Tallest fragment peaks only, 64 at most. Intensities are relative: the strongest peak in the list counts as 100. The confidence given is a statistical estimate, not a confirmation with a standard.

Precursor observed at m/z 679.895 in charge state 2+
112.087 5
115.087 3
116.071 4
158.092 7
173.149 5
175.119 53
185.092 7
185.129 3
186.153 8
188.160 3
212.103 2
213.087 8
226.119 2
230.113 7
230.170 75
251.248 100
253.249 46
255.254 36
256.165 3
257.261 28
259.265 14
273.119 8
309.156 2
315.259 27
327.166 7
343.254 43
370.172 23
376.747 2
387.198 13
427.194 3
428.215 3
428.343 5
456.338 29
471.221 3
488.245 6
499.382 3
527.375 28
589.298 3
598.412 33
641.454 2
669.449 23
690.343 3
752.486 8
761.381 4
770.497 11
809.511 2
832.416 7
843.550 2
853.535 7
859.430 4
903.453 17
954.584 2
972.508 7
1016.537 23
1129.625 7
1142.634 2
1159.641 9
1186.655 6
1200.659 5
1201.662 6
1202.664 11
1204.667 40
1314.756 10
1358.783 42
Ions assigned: 175.119: y1 +R; 387.198: y3 +PD; 488.245: y4 +T; 589.298: y5 +T; 690.343: y6 +T; 761.381: y7 +A; 832.416: y8 +A; 903.453: y9 +A; 1016.537: y10 +L; 343.254: b1 +[TMT6plex]-L; 456.338: b2 +L; 527.375: b3 +A; 598.412: b4 +A; 669.449: b5 +A; 770.497: b6 +T; 158.092: y1-NH3; 273.119: y2-NH3; 370.172: y3-NH3; 471.221: y4-NH3; 752.486: b6-H2O; 853.535: b7-H2O; 954.584: b8-H2O; 315.259: a1; 428.343: a2; 499.382: a3; 641.454: a5; 1358.783: precursor; 185.092: internal PD-CO; 185.129: internal LA; 213.087: internal PD; 256.165: internal LAA; 112.087: imm(R-NH3); 230.170: tag ion
First choice: [TMT6plex]-LLAAATTTPDR
Probability: 0.99
Mods: a TMT 6/10/11-plex tag on the N-terminus
Theoretical neutral mass: 1357.7768 Da
Intensity explained: 58%
Bonds covered: 9 of 10
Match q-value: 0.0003

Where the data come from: The sample was obtained from Lathyrus oleraceus subsp. oleraceus. Sample conditions: material: seed protein isolate. Digest: trypsin. Data were collected on Q Exactive.